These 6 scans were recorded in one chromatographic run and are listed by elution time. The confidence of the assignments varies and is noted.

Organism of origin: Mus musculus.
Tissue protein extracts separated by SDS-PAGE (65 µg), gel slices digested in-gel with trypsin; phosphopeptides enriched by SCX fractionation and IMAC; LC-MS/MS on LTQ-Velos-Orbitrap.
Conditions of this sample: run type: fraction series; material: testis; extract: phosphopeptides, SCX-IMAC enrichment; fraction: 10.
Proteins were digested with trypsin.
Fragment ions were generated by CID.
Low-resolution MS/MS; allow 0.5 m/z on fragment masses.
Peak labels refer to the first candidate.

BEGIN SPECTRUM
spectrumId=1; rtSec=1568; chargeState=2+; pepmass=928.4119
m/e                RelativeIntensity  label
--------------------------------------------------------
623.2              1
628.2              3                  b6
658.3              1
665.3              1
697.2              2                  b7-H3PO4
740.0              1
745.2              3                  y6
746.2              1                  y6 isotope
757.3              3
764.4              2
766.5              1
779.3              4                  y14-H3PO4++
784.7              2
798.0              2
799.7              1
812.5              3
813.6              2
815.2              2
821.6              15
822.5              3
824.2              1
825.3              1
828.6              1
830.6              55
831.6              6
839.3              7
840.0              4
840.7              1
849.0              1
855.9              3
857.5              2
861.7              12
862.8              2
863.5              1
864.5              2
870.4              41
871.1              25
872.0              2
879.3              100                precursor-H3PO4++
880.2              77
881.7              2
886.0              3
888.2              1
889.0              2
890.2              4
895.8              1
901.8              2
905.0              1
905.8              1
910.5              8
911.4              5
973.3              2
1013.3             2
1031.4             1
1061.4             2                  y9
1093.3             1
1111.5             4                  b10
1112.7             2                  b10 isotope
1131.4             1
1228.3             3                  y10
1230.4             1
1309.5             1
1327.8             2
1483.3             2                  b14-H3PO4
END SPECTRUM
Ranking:
  LSSLRAS[Phospho]TSKSESS[Phospho]QK (0.30)
  LSSLRAS[Phospho]TSKSES[Phospho]SQK (0.20)
  LSSLRAS[Phospho]TSKS[Phospho]ESSQK (0.10)
  LSS[Phospho]LRASTSKSESS[Phospho]QK (0.05)
Same sequence; the site is what is uncertain.
Observed mass: 1854.809 Da

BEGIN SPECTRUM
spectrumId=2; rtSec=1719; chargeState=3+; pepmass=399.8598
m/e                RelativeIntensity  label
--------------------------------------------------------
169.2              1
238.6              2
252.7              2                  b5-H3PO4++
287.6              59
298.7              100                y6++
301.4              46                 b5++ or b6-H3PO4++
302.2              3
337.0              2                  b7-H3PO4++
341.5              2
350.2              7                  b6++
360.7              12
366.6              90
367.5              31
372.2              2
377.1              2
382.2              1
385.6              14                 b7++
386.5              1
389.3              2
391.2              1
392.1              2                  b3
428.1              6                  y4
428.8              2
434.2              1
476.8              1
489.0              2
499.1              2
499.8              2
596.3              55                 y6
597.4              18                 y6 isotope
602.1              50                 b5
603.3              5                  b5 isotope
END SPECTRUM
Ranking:
  S[Phospho]HSPLPAPPSK (0.55)
  SHS[Phospho]PLPAPPSK (0.40)
Same sequence; the site is what is uncertain.
Organism: Mus musculus; Observed mass: 1196.558 Da

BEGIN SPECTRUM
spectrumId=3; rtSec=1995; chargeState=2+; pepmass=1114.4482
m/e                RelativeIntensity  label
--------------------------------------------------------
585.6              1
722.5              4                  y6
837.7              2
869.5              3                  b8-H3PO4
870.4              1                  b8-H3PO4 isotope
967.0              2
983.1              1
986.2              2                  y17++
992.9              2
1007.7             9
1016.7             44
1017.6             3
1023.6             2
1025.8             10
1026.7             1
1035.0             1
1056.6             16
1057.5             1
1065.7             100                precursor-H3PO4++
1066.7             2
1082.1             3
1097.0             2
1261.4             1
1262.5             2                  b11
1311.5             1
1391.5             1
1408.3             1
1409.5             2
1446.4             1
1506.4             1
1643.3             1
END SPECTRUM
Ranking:
  KEANELS[Phospho]DS[Phospho]AGEDHPAELR (0.90)
Mass error: -0.6 ppm; Cleavages seen: 3 of 18; Organism: Mus musculus; Observed mass: 2226.882 Da; Residues the ladder does not order: K1-E2, A3-G11, E12-D13, H14-R19

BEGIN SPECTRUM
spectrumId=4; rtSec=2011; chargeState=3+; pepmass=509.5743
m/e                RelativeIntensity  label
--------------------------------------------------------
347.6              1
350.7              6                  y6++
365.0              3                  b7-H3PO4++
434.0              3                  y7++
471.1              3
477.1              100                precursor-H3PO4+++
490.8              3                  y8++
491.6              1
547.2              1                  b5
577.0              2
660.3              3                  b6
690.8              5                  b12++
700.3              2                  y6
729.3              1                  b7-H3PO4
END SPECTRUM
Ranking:
  RSSSELS[Phospho]PEVVEK (0.90)
Mass error: -0.9 ppm; Cleavages seen: 4 of 12; Organism: Mus musculus; Observed mass: 1525.701 Da; Residues the ladder does not order: R1-E5, P8-E12

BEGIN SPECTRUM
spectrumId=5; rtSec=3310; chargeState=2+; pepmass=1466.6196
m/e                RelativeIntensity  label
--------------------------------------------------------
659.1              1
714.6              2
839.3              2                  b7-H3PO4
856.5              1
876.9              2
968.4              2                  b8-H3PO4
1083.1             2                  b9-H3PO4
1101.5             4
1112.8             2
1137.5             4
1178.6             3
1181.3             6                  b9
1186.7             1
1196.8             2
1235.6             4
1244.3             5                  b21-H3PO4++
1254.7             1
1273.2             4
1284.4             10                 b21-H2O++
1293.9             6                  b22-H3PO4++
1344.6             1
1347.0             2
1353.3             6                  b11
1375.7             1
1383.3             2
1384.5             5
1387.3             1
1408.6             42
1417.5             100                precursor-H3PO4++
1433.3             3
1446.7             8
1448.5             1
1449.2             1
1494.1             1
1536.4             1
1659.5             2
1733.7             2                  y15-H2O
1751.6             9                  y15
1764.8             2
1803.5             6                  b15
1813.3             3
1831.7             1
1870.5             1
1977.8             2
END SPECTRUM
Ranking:
  RGS[Phospho]MFYDEDGDLAHEFYEETIVTK (0.85)
Mass error: -2.2 ppm; Cleavages seen: 3 of 23; Organism: Mus musculus; Observed mass: 2931.225 Da; Residues the ladder does not order: R1-D9, G10-D11, L12-E15, F16-K24

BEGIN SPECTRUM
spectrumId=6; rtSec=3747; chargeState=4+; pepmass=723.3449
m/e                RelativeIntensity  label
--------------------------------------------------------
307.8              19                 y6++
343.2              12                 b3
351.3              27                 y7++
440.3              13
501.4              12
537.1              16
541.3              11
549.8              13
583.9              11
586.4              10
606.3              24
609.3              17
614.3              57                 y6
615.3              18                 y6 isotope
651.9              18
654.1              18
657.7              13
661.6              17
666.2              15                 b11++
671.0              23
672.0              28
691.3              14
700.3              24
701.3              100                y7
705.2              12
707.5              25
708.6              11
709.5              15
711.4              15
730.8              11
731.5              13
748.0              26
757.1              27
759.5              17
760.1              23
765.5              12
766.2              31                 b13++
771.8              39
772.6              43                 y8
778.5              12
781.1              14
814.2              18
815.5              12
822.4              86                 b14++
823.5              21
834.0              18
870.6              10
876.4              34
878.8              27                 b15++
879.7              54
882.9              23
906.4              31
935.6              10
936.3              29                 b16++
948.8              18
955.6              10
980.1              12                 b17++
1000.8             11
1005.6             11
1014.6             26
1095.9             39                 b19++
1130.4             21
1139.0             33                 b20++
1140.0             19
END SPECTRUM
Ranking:
  LDNLHSC[Carbamidomethyl]FC[Carbamidomethyl]ALQALIDSC[Carbamidomethyl]ASPASLAR (0.90)
Mass error: -2.3 ppm; Cleavages seen: 10 of 25; Observed mass: 2889.350 Da; Residues the ladder does not order: L1-N3, L4-L11, Q12-A13, P21-R26